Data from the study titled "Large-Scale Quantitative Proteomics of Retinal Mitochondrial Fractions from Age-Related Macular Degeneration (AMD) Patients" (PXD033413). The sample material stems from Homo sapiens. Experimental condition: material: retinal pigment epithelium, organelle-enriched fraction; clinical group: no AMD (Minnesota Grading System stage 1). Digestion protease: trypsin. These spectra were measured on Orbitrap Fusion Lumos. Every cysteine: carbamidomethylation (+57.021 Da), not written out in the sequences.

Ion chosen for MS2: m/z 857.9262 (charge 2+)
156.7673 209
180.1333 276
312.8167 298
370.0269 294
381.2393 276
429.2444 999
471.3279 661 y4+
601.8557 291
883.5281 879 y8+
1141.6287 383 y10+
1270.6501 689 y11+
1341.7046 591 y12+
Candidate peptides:
  SASQAEEEPSVEPVKK, 90%
Formula: C72H119N19O29
Error: -2.5 ppm
Cleavages seen: 5 of 15
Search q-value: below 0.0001
From protein: Voltage-dependent L-type calcium channel subunit beta-2 (CACNB2, Q08289)
Residues: 512-527
Protein's organism: Homo sapiens
Precursor neutral mass: 1713.838 Da